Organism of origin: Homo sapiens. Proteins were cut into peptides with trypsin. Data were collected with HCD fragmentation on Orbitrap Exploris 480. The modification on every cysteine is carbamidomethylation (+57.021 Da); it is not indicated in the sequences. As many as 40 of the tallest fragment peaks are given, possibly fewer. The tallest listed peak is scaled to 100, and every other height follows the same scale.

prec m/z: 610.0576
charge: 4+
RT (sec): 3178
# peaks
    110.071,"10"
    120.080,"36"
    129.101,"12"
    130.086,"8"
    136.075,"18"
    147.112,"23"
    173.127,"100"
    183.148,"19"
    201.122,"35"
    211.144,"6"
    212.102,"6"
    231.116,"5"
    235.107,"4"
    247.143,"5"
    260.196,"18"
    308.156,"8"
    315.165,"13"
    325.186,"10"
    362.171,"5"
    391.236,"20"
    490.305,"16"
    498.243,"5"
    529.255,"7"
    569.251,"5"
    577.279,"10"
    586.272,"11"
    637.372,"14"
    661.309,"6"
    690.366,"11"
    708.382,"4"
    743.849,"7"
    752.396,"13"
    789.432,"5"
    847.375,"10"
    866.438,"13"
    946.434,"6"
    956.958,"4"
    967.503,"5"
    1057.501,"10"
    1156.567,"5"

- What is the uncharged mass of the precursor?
  M = (m/z − 1.00728) × 4 = 2436.201 Da.

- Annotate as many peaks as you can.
  y_1 +K = 147.112; y_2 +L = 260.196; y_3 +M = 391.236; y_4 +V = 490.305; y_5 +F = 637.372; y_6 +D = 752.396; y_7 +N = 866.438; y_17++ = 956.958; b_2 +SI = 201.122; b_3 +N = 315.165; y_1-H2O = 129.101; y_1-NH3 = 130.086; a_2 = 173.127; int. PL-CO = 183.148; int. PL = 211.144; int. NP = 212.102; int. VM = 231.116; int. FV = 247.143; int. INP = 325.186; int. DFV = 362.171; H immonium = 110.071; F immonium = 120.080; Y immonium = 136.075

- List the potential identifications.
  SINPLGGFVHYGEVTNDFVMLK (99%)